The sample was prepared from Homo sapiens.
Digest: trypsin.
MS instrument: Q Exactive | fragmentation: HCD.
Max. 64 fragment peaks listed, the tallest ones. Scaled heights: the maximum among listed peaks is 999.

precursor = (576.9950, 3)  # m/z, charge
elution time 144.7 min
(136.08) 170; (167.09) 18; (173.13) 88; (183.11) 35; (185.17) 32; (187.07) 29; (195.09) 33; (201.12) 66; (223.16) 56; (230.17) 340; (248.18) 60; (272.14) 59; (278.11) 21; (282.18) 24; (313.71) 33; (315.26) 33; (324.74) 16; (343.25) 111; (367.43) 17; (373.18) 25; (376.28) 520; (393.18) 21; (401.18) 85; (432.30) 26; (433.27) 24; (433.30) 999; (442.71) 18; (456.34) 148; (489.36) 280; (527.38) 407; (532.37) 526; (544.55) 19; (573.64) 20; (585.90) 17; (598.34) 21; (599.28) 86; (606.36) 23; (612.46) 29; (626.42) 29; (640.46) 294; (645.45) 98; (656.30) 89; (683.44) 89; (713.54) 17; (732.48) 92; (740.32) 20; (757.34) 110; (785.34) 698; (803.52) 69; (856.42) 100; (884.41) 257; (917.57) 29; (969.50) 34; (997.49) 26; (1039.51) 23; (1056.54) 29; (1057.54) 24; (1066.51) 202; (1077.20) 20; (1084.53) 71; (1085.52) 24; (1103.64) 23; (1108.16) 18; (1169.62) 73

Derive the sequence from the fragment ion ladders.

The precursor at m/z 576.9950, charge 3+, has a neutral mass of 1727.963 Da.

y ions, from the C-terminus, starting at water plus a proton (19.018):
y1 376.28: +357.26 = K(+229.16)
y2 433.30: +57.02 = G
y3 532.37: +99.07 = V
y4 645.45: +113.08 = L/I
y5 732.48: +87.03 = S
Between the last y ion and the whole peptide (MH+): 996.49 = a gap, left open

b series | from N-terminus | start H+ (1.007):
b2 272.14: +271.13 = maybe D + R; order not shown
b3 401.18: +129.04 = E
b5 599.28: +198.10 = maybe P + T; order not shown
b6 656.30: +57.02 = G
b7 785.34: +129.04 = E
b8 884.41: +99.07 = V
b9 997.49: +113.08 = L/I
b10 1084.53: +87.04 = S

So far the sequence reads [271.13]E[198.10]GEVLSLVGK[TMT6plex], with masses in place of the unread parts. L = Leu or Ile.

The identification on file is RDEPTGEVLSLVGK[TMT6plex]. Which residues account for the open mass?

271.13: RD, 271.128 by calculation
198.10: PT, 198.100 by calculation
Calculated mass 1727.962 Da; observed 1727.963 Da.

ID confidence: near certain, 99%
Assignments: y(2) = 433.30, b(7) = 785.34, y(3) = 532.37, y(1) = 376.28, cleaved tag = 230.17, b(8) = 884.41, b(10)-H2O = 1066.51, a(7) = 757.34, a(8) = 856.42, y(4) = 645.45, y(5) = 732.48, b(6) = 656.30, int(LS-CO) = 173.13, b(5) = 599.28, b(3) = 401.18, b(10) = 1084.53, int(LS) = 201.12, b(2) = 272.14, int(LS-H2O) = 183.11, a(9) = 969.50, int(GE) = 187.07, b(9) = 997.49, a(3) = 373.18, b(7)(2+) = 393.18, b(8)(2+) = 442.71